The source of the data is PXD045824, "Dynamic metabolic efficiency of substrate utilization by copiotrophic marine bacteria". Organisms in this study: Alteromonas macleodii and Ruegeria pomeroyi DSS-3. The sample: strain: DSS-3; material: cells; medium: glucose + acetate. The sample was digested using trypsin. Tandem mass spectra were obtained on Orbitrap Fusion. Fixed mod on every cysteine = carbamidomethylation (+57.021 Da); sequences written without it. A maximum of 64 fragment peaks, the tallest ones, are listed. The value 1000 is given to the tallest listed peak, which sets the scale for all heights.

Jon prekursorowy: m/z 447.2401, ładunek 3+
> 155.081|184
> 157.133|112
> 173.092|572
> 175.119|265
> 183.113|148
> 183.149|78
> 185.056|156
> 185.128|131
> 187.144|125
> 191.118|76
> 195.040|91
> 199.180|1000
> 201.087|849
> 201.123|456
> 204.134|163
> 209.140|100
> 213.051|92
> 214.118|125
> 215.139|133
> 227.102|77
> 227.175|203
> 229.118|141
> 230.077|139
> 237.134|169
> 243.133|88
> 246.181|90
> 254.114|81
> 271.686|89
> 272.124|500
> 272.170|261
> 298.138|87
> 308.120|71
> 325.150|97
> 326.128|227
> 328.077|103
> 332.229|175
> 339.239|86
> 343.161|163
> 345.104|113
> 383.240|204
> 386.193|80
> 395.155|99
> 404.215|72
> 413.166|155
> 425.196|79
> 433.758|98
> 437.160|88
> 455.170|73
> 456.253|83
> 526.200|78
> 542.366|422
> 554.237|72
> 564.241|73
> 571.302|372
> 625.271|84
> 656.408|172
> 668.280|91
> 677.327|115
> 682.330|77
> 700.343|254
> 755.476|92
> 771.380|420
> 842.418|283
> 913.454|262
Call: LIAEAAAEGMHVK
Certainty: 99%
PTMs: none | Molecular formula: C58H98N16O18S | Precursor mass error: +1.4 ppm | Explained intensity: 38% | Bonds covered: 8 of 12 | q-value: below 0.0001 | Protein match: Glutamine synthetase III (glnT, Q5LT41) | Position in protein: 107-119 | Taxon: Ruegeria pomeroyi
Identified fragments:
ion	m/z
a_2	199.180
int AAA	214.118
b_2	227.175
y_2	246.181
int AEA-H2O	254.114
int AEA	272.124
int GMH	326.128
int AEAA	343.161
y_3	383.240
y_7++	386.193
int GMHV	425.196
int EGMH	455.170
y_5	571.302
y_6-H2O	682.330
y_6	700.343
y_7	771.380
y_8	842.418
y_9	913.454
Likely co-fragmented peptide: DNDLEVNPLKGK [z=3] - y_2 204.134, b_2 230.077, y_3 332.229, b_3 345.104, y_5 542.366, y_6 656.408, y_7 755.476